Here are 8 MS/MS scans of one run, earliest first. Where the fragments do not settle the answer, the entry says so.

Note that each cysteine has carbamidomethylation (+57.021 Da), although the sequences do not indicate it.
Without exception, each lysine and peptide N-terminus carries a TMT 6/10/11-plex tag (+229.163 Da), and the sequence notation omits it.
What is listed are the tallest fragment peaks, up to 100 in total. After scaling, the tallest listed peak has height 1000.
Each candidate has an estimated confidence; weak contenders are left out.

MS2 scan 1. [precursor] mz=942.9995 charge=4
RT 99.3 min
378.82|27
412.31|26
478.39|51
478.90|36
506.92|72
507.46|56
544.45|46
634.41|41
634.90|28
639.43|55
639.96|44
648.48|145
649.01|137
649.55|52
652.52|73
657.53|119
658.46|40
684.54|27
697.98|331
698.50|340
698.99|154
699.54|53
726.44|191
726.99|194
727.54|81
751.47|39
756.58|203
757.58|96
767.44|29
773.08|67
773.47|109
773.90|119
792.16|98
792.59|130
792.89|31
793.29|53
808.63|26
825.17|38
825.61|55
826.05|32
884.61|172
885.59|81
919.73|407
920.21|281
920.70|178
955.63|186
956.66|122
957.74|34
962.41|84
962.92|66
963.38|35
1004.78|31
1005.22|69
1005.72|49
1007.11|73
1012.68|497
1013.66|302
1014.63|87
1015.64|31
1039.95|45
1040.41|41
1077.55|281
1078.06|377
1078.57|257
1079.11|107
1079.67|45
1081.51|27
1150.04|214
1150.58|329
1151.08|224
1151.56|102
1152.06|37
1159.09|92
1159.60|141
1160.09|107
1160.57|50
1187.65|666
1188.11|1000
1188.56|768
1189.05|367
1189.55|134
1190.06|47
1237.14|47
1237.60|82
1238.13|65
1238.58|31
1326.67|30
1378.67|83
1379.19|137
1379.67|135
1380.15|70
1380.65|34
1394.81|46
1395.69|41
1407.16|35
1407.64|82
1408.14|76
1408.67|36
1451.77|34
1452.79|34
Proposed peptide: AGSVLVQAGPWVGYEQ[-17.0265]ANCKGEQFVFEK
Assignment confidence: 35%
Could also be: AGSVLVQAGPWVGYEQANCKGEQ[-17.0265]FVFEK 20%; AGSVLVQAGPWVGYEQAN[-17.0265]CKGEQFVFEK 15%
Same sequence; the site is what is uncertain.
Neutral mass: 3767.969 Da
Fragment matches under the best match:
| m/z | ion |
|---|---|
| 652.52 | y3 +FEK |
| 751.47 | y4 +V |
| 1078.06 | y14++ |
| 1159.60 | y15++ +Y |
| 773.47 | y15+++ |
| 1188.11 | y16++ +G |
| 792.59 | y16+++ |
| 1237.60 | y17++ +V |
| 1379.19 | y19++ +PW |
| 920.21 | y19+++ |
| 1407.64 | y20++ +G |
| 544.45 | b4 |
| 657.53 | b5 +L |
| 756.58 | b6 +V |
| 884.61 | b7 +Q |
| 955.63 | b8 +A |
| 1012.68 | b9 +G |
| 1394.81 | b12 +PWV |
| 697.98 | b12++ |
| 1451.77 | b13 +G |
| 634.41 | y3-H2O |
| 639.43 | b5-H2O |
| 658.46 | b5 isotope |
| 757.58 | b6 isotope |
| 885.59 | b7 isotope |
| 956.66 | b8 isotope |
| 1013.66 | b9 isotope |
| 1395.69 | b12 isotope |
| 1452.79 | b13 isotope |

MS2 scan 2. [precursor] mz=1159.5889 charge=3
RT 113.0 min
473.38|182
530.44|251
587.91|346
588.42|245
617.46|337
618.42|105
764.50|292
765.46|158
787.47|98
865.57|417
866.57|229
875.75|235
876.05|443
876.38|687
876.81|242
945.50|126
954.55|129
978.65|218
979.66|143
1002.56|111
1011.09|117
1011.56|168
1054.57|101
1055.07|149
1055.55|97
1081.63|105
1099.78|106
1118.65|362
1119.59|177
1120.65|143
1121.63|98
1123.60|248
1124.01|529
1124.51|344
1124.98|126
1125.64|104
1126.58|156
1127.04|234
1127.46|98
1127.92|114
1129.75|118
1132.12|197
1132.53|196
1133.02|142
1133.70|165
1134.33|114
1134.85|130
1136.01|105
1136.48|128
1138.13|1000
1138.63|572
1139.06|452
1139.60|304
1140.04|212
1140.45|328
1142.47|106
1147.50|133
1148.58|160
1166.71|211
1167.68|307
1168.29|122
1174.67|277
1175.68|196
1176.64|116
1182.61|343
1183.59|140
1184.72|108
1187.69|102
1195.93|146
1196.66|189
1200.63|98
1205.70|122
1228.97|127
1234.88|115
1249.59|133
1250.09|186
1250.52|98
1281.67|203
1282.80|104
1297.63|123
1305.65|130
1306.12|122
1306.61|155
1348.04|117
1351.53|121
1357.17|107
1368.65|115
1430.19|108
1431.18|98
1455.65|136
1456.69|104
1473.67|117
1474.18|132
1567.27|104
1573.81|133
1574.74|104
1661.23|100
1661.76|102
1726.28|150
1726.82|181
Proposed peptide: YRLPSNVDQSALSCSLSADGM[+15.9949]LTFSGPK picked at isotope +1
Assignment confidence: 85%
Mods: oxidation on M21 | Explained intensity: 30% | Protein: Alpha-crystallin A chain (CRYAA, P02470) | Protein positions: 118-145 | Neutral mass: 3475.745 Da (M+1 peak)
Fragment matches:
| m/z | ion |
|---|---|
| 473.38 | y2 +PK |
| 530.44 | y3 +G |
| 617.46 | y4 +S |
| 764.50 | y5 +F |
| 865.57 | y6 +T |
| 978.65 | y7 +L |
| 1125.64 | y8 +M[+15.9949] |
| 1182.61 | y9 +G |
| 1297.63 | y10 +D |
| 1368.65 | y11 +A |
| 1174.67 | b8 |
| 587.91 | b8++ |
| 1573.81 | b12 |
| 787.47 | b12++ |
| 954.55 | b15++ +SCS |
| 1011.09 | b16++ +L |
| 1054.57 | b17++ +S |
| 1306.12 | b22++ |
| 1430.19 | b24++ +TF |
| 1473.67 | b25++ +S |
| 1138.63 | b19-H2O++ |
| 1249.59 | b21++ or y22-H2O++ |
| 618.42 | y4 isotope |
| 765.46 | y5 isotope |
| 866.57 | y6 isotope |
| 979.66 | y7 isotope |
| 1175.68 | b8 isotope |
| 1183.59 | y9 isotope |
| 1574.74 | b12 isotope |

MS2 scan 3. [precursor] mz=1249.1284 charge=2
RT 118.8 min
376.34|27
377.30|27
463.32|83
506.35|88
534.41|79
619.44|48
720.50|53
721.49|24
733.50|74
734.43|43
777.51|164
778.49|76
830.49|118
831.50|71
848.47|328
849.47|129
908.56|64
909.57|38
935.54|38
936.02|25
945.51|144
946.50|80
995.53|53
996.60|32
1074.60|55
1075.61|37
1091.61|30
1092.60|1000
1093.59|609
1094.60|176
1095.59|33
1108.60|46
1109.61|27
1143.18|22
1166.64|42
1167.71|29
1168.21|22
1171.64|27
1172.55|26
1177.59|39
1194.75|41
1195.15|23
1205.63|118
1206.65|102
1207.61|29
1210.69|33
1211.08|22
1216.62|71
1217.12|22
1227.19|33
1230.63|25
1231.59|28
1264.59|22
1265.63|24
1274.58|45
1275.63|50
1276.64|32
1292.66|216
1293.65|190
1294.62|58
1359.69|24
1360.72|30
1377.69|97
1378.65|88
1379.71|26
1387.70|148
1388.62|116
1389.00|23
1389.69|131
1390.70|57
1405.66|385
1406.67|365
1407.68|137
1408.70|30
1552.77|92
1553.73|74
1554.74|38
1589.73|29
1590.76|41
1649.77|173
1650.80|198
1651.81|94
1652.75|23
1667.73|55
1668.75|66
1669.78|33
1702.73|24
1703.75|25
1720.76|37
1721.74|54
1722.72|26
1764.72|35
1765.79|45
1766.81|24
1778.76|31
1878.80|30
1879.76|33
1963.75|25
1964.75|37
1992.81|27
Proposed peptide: FELNDD[-18.0106]YPSLPSMGWASK
Assignment confidence: 75%
Could also be: FELND[-18.0106]DYPSLPSMGWASK 10%
Same sequence; the site is what is uncertain.
Protein: Beta-crystallin A2 (CRYBA2, P26444) | Protein positions: 121-138 | Neutral mass: 2496.242 Da
Fragment matches under the best match:
| m/z | ion |
|---|---|
| 376.34 | y1 +K |
| 463.32 | y2 +S |
| 534.41 | y3 +A |
| 720.50 | y4 +W |
| 777.51 | y5 +G |
| 908.56 | y6 +M |
| 995.53 | y7 +S |
| 1092.60 | y8 +P |
| 1389.69 | y11 +PSL |
| 1552.77 | y12 +Y |
| 1649.77 | y13 +D[-18.0106] |
| 377.30 | b1 +F |
| 506.35 | b2 +E |
| 619.44 | b3 +L |
| 733.50 | b4 +N |
| 848.47 | b5 +D |
| 945.51 | b6 +D[-18.0106] |
| 1108.60 | b7 +Y |
| 1405.66 | b10 +PSL |
| 1589.73 | b12 +PS |
| 1720.76 | b13 +M |
| 1074.60 | y8-H2O |
| 830.49 | b5-H2O |
| 1091.61 | b7-NH3 |
| 1274.58 | b9-H2O |
| 1387.70 | b10-H2O |
| 1702.73 | b13-H2O |
| 1177.59 | a8 |
| 1264.59 | a9 |
| 1377.69 | a10 |
| 1205.63 | b8 or y9 |
| 1292.66 | b9 or y10 |
| 721.49 | y4 isotope |
| 734.43 | b4 isotope |
| 778.49 | y5 isotope |
| 849.47 | b5 isotope |
| 909.57 | y6 isotope |
| 946.50 | b6 isotope |
| 1093.59 | y8 isotope |
| 1109.61 | b7 isotope |
| 1388.62 | b10-H2O isotope |
| 1390.70 | y11 isotope |
| 1406.67 | b10 isotope |
| 1553.73 | y12 isotope |
| 1650.80 | y13 isotope |

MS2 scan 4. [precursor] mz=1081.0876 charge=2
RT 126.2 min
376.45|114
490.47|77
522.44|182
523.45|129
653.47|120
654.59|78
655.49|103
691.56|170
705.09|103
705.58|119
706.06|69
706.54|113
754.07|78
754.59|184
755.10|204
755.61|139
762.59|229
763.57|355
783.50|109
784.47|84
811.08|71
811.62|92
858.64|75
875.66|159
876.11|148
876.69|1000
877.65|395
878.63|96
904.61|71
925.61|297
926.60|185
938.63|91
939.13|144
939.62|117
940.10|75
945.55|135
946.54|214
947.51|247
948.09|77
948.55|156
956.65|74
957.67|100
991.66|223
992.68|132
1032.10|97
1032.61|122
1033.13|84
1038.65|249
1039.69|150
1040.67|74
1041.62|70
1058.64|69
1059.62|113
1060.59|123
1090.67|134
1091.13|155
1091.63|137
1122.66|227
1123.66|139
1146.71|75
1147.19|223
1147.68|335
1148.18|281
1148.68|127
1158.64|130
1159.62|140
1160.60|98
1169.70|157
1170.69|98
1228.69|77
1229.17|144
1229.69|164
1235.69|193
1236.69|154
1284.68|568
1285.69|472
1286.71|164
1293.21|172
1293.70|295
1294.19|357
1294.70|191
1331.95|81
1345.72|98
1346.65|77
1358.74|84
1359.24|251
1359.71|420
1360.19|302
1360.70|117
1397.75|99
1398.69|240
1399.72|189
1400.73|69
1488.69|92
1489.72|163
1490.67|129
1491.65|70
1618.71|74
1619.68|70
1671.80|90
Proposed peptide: LFSNAYLMDLGGCIK picked at isotope +1
Assignment confidence: 99%
Mods: only the fixed ones | Explained intensity: 38% | Protein: Aldehyde dehydrogenase 1A1 (ALDH1A1, P48644) | Protein positions: 114-128 | Neutral mass: 2160.161 Da (M+1 peak)
Fragment matches:
| m/z | ion |
|---|---|
| 376.45 | y1 +K |
| 763.57 | y5 |
| 876.69 | y6 +L |
| 991.66 | y7 +D |
| 1122.66 | y8 +M |
| 1235.69 | y9 +L |
| 1398.69 | y10 +Y |
| 490.47 | b2 +LF |
| 691.56 | b4 +SN |
| 762.59 | b5 +A |
| 925.61 | b6 +Y |
| 1038.65 | b7 +L |
| 1169.70 | b8 +M |
| 1284.68 | b9 +D |
| 1397.75 | b10 +L |
| 1671.80 | b13 +GGC |
| 858.64 | y6-H2O |
| 877.65 | y6 isotope |
| 926.60 | b6 isotope |
| 992.68 | y7 isotope |
| 1039.69 | b7 isotope |
| 1123.66 | y8 isotope |
| 1170.69 | b8 isotope |
| 1236.69 | y9 isotope |
| 1285.69 | b9 isotope |
| 1399.72 | y10 isotope |

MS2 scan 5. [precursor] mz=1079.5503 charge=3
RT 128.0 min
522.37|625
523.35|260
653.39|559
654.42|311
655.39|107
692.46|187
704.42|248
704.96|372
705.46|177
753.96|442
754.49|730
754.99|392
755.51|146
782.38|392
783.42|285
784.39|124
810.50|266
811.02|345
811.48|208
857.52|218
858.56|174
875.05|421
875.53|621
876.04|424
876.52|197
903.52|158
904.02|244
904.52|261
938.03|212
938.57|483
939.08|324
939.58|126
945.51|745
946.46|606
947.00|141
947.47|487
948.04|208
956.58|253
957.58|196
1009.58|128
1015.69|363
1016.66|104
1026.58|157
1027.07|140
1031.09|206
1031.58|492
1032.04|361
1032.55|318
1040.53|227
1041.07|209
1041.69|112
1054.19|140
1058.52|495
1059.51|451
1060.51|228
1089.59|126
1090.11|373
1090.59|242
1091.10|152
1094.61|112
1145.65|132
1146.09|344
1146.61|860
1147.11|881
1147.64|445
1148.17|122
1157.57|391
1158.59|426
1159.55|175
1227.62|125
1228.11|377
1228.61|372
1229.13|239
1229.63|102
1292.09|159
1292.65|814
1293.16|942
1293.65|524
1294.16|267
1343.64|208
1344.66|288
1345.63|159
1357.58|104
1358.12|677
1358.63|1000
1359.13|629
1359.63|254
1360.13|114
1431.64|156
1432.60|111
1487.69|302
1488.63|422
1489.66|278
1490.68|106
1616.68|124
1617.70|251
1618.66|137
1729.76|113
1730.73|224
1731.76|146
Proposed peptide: FHLTEVHSLN[+0.9840]VLEGSWVLYEMPSYR
Assignment confidence: 45%
Could also be: FHLTEVHSLNVLEGSWVLYEMPSYR picked at isotope +1 25%
The 1 Da shift has two readings: isotope or deamidation.
Neutral mass: 3235.629 Da
Fragment matches under the best match:
| m/z | ion |
|---|---|
| 522.37 | y4 |
| 653.39 | y5 +M |
| 782.38 | y6 +E |
| 945.51 | y7 +Y |
| 1058.52 | y8 +L |
| 1157.57 | y9 +V |
| 1343.64 | y10 +W |
| 1487.69 | y12 +GS |
| 1616.68 | y13 +E |
| 1729.76 | y14 +L |
| 857.52 | b5 |
| 956.58 | b6 +V |
| 704.96 | b10++ |
| 754.49 | b11++ +V |
| 811.02 | b12++ +L |
| 875.53 | b13++ +E |
| 904.02 | b14++ +G |
| 1090.11 | b17++ +SWV |
| 1147.11 | b18++ +L |
| 1228.11 | b19++ +Y |
| 1293.16 | b20++ +E |
| 1358.63 | b21++ +M |
| 1040.53 | y8-H2O or b16++ |
| 523.35 | y4 isotope |
| 654.42 | y5 isotope |
| 957.58 | b6 isotope |

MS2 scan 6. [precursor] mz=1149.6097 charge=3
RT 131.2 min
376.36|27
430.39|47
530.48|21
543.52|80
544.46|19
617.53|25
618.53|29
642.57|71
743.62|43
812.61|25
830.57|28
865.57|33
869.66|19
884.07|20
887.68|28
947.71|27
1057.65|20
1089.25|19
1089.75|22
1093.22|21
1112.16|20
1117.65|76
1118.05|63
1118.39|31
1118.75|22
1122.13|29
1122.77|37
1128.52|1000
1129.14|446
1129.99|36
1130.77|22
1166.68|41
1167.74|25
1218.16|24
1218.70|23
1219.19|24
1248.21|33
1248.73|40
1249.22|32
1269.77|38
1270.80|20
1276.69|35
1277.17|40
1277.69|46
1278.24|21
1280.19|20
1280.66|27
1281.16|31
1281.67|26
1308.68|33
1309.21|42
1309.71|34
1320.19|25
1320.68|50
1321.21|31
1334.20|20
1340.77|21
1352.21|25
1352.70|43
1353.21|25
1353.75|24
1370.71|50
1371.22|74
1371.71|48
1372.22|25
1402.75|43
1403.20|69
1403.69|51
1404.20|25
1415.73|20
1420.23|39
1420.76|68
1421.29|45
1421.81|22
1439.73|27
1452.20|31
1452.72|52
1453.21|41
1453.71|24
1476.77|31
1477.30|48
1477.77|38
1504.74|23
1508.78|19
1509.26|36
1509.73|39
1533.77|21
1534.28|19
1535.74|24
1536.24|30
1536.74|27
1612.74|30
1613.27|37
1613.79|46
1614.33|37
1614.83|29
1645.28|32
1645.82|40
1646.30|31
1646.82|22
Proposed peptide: SIIVTSGPWVAFEQSNFRGEM[+15.9949]FVLEK picked at isotope +1
Assignment confidence: 80%
Could also be: SIIVTSGPWVAFEQ[+0.9840]SNFRGEM[+15.9949]FVLEK 5%
The 1 Da shift has two readings: isotope or deamidation.
Protein: Beta-crystallin B1 (CRYBB1, P07318) | Protein positions: 94-119 | Neutral mass: 3445.807 Da (M+1 peak)
Fragment matches under the best match:
| m/z | ion |
|---|---|
| 376.36 | y1 +K |
| 618.53 | y3 +LE |
| 430.39 | b2 +SI |
| 543.52 | b3 +I |
| 642.57 | b4 +V |
| 743.62 | b5 +T |
| 830.57 | b6 +S |
| 887.68 | b7 +G |
| 1269.77 | b10 +PWV |
| 1340.77 | b11 +A |
| 544.46 | b3 isotope |
| 1270.80 | b10 isotope |

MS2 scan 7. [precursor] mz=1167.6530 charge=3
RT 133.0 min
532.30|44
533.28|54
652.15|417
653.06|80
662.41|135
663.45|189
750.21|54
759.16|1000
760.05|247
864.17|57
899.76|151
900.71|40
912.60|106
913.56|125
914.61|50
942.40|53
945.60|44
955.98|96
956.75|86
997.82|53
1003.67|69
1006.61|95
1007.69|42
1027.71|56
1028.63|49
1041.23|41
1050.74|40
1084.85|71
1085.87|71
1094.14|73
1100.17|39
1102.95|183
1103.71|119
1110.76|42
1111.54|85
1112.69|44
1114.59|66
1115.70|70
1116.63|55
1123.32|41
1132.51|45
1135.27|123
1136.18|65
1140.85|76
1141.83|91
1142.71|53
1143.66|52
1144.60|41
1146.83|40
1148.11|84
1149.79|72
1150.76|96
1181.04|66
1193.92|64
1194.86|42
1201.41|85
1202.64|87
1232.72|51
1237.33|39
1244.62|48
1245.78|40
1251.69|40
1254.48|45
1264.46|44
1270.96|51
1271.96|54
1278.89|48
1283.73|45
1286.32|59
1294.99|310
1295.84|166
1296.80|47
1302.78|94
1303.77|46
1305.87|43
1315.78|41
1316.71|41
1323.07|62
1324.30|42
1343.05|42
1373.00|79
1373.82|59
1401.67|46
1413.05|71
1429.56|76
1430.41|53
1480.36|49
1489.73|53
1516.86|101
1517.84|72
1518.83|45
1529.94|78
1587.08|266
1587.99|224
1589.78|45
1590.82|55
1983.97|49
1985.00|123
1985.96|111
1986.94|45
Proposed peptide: KYRIPADVDPLAITSSLSSDGVLTVN[+0.9840]GPR
Assignment confidence: 55%
Neutral mass: 3499.937 Da
Fragment matches:
| m/z | ion |
|---|---|
| 913.56 | y9 |
| 1115.70 | y11 +SD |
| 1202.64 | y12 +S |
| 1315.78 | y13 +L |
| 1489.73 | y15 +SS |
| 1590.82 | y16 +T |
| 1985.00 | y20 |
| 1100.17 | y22++ +VD |
| 1302.78 | b7 |
| 652.15 | b7++ |
| 1516.86 | b9 +VD |
| 759.16 | b9++ |
| 899.76 | b12++ +PLA |
| 955.98 | b13++ +I |
| 1006.61 | b14++ +T |
| 1237.33 | b19++ |
| 1294.99 | b20++ +D |
| 1587.08 | b26++ |
| 914.61 | y9 isotope |
| 1303.77 | b7 isotope |
| 1316.71 | y13 isotope |
| 1517.84 | b9 isotope |
| 1985.96 | y20 isotope |

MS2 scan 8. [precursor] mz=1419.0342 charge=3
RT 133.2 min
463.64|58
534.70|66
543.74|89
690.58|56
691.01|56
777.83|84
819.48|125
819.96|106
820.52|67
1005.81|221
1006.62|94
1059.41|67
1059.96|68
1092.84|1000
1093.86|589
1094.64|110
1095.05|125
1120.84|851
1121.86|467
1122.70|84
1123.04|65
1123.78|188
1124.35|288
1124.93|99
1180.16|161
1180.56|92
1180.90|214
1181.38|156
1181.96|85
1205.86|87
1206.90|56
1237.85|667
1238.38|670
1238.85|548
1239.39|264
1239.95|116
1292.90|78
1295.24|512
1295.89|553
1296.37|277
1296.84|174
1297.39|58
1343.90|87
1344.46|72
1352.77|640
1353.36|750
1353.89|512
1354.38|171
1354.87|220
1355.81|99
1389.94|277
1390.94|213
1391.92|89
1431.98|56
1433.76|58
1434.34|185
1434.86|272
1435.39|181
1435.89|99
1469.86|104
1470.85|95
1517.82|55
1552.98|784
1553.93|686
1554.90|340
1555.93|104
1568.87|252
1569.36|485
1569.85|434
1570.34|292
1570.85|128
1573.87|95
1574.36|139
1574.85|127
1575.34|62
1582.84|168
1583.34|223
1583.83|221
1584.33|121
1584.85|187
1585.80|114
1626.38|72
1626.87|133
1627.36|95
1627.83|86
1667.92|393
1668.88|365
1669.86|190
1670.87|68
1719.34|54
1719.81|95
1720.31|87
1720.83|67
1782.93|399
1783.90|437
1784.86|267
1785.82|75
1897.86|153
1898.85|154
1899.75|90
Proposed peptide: VTLFEGEN[+0.9840]FQGCKFELNDDYPSLPSMGWASK
Assignment confidence: 30%
Could also be: VTLFEGENFQGCKFELN[+0.9840]DDYPSLPSMGWASK 30%; VTLFEGENFQ[+0.9840]GCKFELNDDYPSLPSMGWASK 25%
Same sequence; the site is what is uncertain.
Protein: Beta-crystallin A2 (CRYBA2, P26444) | Protein positions: 108-138 | Neutral mass: 4254.081 Da
Fragment matches under the best match:
| m/z | ion |
|---|---|
| 463.64 | y2 +SK |
| 534.70 | y3 +A |
| 1092.84 | y8 |
| 1205.86 | y9 +L |
| 1292.90 | y10 +S |
| 1389.94 | y11 +P |
| 1552.98 | y12 +Y |
| 1667.92 | y13 +D |
| 1782.93 | y14 +D |
| 1238.38 | y28+++ |
| 690.58 | b4 |
| 819.48 | b5 +E |
| 1120.84 | b8 +GEN[+0.9840] |
| 1059.41 | b14++ |
| 1123.78 | b15++ +E |
| 1180.16 | b16++ +L |
| 1433.76 | b20++ |
| 1434.86 | b11-H2O |
| 1005.81 | y16++ or b7 |
| 1093.86 | y8 isotope |
| 1121.86 | b8 isotope |
| 1206.90 | y9 isotope |
| 1390.94 | y11 isotope |
| 1553.93 | y12 isotope |
| 1668.88 | y13 isotope |
| 1783.90 | y14 isotope |

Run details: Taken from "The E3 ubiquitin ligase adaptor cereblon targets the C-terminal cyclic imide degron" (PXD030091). Species in the dataset: Homo sapiens and Bos taurus. Sample conditions: material: eye lens; extract: tryptic peptides, high-pH reversed-phase fraction; fraction: 4. The peptides come from proteins digested with trypsin. Instrument: Orbitrap Fusion Lumos, CID. Fragment masses are of low resolution, good to about 0.5 m/z.